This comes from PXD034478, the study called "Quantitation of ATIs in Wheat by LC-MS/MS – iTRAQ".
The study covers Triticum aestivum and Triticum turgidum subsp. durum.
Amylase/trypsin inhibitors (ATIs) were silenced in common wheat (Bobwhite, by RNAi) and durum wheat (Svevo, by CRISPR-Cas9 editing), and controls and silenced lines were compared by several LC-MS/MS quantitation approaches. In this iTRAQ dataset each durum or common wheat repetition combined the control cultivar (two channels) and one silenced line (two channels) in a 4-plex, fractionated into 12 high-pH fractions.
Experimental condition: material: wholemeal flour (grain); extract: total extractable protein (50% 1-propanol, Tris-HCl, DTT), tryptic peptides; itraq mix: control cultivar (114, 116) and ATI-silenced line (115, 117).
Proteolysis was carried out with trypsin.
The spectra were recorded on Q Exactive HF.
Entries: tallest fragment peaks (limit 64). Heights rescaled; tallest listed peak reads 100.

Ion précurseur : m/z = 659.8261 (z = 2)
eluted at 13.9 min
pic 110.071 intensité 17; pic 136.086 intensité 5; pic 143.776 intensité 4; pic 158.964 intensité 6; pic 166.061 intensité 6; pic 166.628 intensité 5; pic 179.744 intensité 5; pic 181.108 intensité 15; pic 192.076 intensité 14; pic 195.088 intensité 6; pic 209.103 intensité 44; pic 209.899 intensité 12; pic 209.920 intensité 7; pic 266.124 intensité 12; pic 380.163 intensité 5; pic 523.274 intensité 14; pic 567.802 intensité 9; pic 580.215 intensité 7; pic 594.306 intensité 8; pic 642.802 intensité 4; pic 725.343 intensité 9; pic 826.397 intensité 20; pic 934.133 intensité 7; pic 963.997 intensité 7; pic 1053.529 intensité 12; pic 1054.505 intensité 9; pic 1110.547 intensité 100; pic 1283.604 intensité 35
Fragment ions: 523.27 = y5, 826.40 = y8 +TMA, 1053.53 = y11 +GGL, 1110.55 = y12 +G, 209.10 = b2 +AH, 266.12 = b3 +G, 380.16 = b5 +GG, 594.31 = b7 +LT, 725.34 = b8 +M, 181.11 = a2, 195.09 = HG internal, 110.07 = immonium H
Peptide call: AHGGGLTMAPGHGR
ID confidence: 0.99
Modifications: none | Calculated mass: 1317.6360 Da | Precursor mass error: +1.2 ppm | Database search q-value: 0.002 | Precursor neutral mass: 1317.638 Da | Order not shown by the fragments: A1-H2, P10-R14